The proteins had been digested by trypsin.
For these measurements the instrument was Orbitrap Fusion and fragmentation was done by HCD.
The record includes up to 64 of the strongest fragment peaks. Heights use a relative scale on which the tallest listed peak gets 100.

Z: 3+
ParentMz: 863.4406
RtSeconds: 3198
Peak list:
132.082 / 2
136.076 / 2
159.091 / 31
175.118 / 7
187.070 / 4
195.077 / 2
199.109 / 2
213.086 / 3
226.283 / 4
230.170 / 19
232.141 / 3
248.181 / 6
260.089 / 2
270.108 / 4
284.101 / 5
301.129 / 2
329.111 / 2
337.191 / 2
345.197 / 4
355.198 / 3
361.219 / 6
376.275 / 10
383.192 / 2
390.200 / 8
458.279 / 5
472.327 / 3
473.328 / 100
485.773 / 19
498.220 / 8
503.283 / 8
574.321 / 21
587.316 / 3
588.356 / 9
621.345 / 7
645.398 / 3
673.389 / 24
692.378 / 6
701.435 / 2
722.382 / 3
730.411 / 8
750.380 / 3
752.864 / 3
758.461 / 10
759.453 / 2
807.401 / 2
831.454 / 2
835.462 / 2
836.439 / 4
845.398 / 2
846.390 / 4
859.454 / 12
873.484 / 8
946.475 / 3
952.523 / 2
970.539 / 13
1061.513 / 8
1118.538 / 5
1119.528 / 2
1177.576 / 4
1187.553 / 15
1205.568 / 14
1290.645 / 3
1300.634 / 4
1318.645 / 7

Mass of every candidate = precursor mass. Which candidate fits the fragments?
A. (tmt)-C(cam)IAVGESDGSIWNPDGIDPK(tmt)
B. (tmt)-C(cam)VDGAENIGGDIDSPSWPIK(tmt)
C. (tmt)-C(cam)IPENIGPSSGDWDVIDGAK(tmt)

It's A: (tmt)-C(cam)IAVGESDGSIWNPDGIDPK(tmt).

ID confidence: very high
Marked peaks:
ion	m/z
y1 +K(tmt)	376.275
y2 +P	473.328
y3 +D	588.356
y4 +I	701.435
y5 +G	758.461
y6 +D	873.484
y7 +P	970.539
y7 2+	485.773
y10 2+ +IWN	692.378
b1 +(tmt)-C(cam)	390.200
b2 +I	503.283
b3 +A	574.321
b4 +V	673.389
b5 +G	730.411
b6 +E	859.454
b7 +S	946.475
b8 +D	1061.513
b9 +G	1118.538
b10 +S	1205.568
b11 +I	1318.645
y7-H2O	952.523
b10-H2O	1187.553
b11-H2O	1300.634
a4	645.398
a6	831.454
a10	1177.576
internal GE	187.070
internal PD	213.086
internal SDG	260.089
internal PDG	270.108
internal WN	301.129
internal PDGI	383.192
internal PDGID	498.220
immonium W	159.091
intact tag	230.170